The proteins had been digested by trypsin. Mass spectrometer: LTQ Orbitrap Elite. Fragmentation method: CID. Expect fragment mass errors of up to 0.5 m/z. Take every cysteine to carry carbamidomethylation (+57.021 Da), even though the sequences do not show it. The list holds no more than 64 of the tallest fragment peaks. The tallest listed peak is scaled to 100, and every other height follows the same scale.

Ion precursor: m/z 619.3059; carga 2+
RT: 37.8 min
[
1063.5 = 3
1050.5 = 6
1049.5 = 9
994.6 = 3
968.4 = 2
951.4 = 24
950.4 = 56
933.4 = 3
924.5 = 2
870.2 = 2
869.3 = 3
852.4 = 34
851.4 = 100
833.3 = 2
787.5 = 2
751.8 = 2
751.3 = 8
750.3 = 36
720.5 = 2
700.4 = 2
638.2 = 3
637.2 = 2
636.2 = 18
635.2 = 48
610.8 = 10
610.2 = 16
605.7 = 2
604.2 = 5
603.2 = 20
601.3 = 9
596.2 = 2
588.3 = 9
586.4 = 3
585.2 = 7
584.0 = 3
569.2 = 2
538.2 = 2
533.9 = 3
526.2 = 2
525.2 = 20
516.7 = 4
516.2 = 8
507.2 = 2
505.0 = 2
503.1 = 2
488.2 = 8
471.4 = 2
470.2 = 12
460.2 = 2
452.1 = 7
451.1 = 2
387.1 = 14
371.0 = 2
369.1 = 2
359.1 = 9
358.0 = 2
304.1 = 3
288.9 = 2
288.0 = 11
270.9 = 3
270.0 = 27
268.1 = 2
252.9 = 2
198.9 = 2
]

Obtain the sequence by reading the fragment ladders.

The neutral mass is 1236.597 Da for the 2+ precursor at m/z 619.3059.

For the y series, read from the C-terminus and start from water plus a proton (19.018):
y2 304.1: +285.1 = a gap that may be E + R, or V + W (this step gives no order)
y3 451.1: +147.0 = F
y4 538.2: +87.1 = S
y5 635.2: +97.0 = P
y6 750.3: +115.1 = D
y7 851.4: +101.1 = T
y8 950.4: +99.0 = V
y9 1049.5: +99.1 = V
Beyond the last y ion, up to the whole peptide (MH+): 188.1 = a gap that may be G + M, or S + T (this step gives no order)

b-ion ladder, read starting at the N-terminus, from a single proton (1.007):
b(n) 288.0: +287.0 = a gap that may be M + R, or T + W (this step gives no order)
b(n) 387.1: +99.1 = V
b(n) 488.2: +101.1 = T
b(n) 603.2: +115.0 = D
b(n) 1063.5: +460.3 = a gap, left open
How far from the last b ion to MH+ minus water? 156.1 = R

Given the precursor mass, the b ion at 1063.5 and the y ion at 304.1 break bonds that are 129.0 apart: E

The steps fix {188.1}VVTDPSFER, where a mass stands for residues that they leave open.

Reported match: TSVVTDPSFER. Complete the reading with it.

The gap of 188.1 is TS, calculated 188.080.
Its calculated mass is 1236.599 Da, and the precursor gives 1236.597.

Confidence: almost certain, 99%
Assigned peaks:
270.0	b3-H2O
288.0	b3
304.1	y2
359.1	a4
369.1	b4-H2O
387.1	b4
451.1	y3
470.2	b5-H2O
488.2	b5
516.2	y9-H2O^2
525.2	y9^2
538.2	y4
585.2	b6-H2O
586.4	b6-H2O 13C
603.2	b6
604.2	b6 13C
610.2	precursor-H2O^2
635.2	y5
636.2	y5 13C
750.3	y6
751.3	y6 13C
851.4	y7
852.4	y7 13C
933.4	y8-NH3
950.4	y8
951.4	y8 13C
1049.5	y9
1050.5	y9 13C
1063.5	b10